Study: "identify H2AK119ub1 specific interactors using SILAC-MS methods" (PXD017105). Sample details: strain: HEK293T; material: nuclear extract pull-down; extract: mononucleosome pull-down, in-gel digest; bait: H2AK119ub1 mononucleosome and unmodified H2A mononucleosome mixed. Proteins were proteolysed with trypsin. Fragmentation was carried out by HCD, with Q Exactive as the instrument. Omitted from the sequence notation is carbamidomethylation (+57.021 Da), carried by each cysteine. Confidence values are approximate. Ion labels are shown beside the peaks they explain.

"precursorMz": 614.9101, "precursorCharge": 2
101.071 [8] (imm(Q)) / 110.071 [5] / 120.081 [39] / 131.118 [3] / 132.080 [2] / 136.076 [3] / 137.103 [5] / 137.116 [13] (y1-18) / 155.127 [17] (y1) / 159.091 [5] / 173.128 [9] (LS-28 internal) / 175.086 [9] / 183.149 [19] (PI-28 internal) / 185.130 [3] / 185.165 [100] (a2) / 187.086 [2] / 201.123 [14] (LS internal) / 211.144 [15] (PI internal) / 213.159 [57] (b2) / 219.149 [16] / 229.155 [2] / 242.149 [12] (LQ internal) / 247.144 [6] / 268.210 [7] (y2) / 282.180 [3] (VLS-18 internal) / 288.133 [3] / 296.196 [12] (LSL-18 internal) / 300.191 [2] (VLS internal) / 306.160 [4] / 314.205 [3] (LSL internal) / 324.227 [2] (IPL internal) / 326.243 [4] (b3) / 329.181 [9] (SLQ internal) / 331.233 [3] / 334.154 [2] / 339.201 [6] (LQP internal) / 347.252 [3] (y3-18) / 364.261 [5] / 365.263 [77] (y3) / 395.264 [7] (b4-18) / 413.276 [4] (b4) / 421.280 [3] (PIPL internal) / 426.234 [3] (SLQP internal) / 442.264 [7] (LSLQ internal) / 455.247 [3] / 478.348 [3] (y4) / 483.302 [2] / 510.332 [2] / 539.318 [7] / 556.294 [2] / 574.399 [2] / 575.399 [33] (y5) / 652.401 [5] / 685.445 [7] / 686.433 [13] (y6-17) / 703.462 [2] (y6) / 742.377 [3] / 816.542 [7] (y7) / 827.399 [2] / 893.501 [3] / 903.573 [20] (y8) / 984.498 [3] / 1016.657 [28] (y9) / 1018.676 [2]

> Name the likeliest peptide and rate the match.
LVLSLQPIPLK(+8.01), probability 99%

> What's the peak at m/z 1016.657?
m/z 1016.657: y9, the last 9 residues (LSLQPIPLK), charge 1+.

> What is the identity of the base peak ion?
mz=185.165; ion=a2; description=the first 2 residues (LV), charge 1+, minus CO